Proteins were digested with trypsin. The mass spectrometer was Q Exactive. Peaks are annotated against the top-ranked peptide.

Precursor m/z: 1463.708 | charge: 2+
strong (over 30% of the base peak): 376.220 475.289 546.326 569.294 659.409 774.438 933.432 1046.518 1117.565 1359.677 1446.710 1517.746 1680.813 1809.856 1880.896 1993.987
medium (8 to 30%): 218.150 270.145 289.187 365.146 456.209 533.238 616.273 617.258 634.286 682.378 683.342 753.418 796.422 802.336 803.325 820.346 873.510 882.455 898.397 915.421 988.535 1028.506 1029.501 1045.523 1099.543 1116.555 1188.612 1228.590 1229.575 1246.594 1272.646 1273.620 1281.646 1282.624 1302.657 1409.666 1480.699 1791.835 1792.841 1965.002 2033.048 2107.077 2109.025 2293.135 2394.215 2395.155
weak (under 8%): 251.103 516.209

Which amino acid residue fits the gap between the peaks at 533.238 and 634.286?
Peak-to-peak difference 101.048; matches threonine (T), residue mass 101.048.

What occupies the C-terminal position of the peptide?
Lysine, written K.

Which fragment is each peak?
y2 218.15; y3 289.19; y4 376.22; y5 475.29; y6 546.33; y7 659.41; y8 774.44; y9 873.51; y10 988.54; y12 1188.61; y13 1302.66; y14 1359.68; y15 1446.71; y16 1517.75; y17 1680.81; y19 1880.90; y20 1993.99; y21 2107.08; y23 2293.14; y26(2+) 1281.65; b2 251.10; b3 365.15; b5 533.24; b6 634.29; b8 820.35; b9 933.43; b10 1046.52; b11 1117.57; b12 1246.59; b13 1409.67; b14 1480.70; y21-NH3(2+) 1045.52; b5-NH3 516.21; b6-H2O 616.27; b6-NH3 617.26; b8-H2O 802.34; b8-NH3 803.33; b9-H2O 915.42; b10-H2O 1028.51; b10-NH3 1029.50; b11-H2O 1099.54; b12-H2O 1228.59; b12-NH3 1229.58; b18-H2O 1791.84; int. PAT 270.15; int. PATGE 456.21; int. PATGEL 569.29; b18-H2O M+1 1792.84

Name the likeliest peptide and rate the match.
SYNPATGELLAEYASGNAEDVDLAVSAAK
Probability correct: 99%
Close rivals: none

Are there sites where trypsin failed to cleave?
Missed cleavages: none.

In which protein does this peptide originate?
Aldehyde dehydrogenase family protein (GPY51_05675, A0A6L9JKY3), residues 36 to 64.

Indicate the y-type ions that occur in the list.
y2, y3, y4, y5, y6, y7, y8, y9, y10, y12, y13, y14, y15, y16, y17, y19, y20, y21, y23 and y26.